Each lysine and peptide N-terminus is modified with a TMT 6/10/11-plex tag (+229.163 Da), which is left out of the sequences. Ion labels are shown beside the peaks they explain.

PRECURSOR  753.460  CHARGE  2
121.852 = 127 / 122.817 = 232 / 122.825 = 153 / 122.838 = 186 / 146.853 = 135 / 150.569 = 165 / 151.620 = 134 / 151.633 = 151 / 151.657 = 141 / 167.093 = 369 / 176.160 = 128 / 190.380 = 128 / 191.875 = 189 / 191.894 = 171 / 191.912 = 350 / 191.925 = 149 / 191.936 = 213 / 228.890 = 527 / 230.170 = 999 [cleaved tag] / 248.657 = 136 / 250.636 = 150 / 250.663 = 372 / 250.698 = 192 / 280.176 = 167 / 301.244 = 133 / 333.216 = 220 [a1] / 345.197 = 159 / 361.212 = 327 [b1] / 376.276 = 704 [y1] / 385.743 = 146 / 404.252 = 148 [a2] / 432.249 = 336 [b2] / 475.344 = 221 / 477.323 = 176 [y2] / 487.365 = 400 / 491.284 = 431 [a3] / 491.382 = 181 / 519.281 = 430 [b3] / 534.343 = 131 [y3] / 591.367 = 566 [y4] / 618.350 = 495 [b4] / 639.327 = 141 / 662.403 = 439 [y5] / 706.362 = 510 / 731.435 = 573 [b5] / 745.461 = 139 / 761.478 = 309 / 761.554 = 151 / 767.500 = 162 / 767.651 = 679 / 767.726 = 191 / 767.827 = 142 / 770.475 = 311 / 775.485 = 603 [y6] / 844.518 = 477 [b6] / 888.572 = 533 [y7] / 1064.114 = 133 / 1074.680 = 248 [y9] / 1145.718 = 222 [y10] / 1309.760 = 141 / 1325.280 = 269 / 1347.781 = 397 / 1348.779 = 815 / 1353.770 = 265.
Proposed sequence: MASVLLAGGTK
Confidence: very strong, 99%
Other contenders: none
Calculated monoisotopic mass: 1504.9053 Da
Share of listed intensity explained: 43%
Cleavages seen: 10 of 10
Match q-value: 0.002
From protein: ATP-dependent Clp protease proteolytic subunit (clpP, A0A0D6UC04)
Neutral mass: 1504.905 Da
Termini: one end was not made by the enzyme
Order taken from the database: none

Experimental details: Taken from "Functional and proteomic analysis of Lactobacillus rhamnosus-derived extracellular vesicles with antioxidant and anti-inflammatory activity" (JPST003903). Organism(s): Lacticaseibacillus rhamnosus. Sample conditions: strain: BS-Pro-8 (KCTC 15876BP); material: bacterial vesicles (extracellular vesicles and cell-derived vesicles, pooled); method: TMT 6-plex, nano-LC C18, Orbitrap Exploris 480; tmt channels: extracellular vesicles and cell-derived vesicles. enzyme=trypsin. Fragmentation was done with HCD.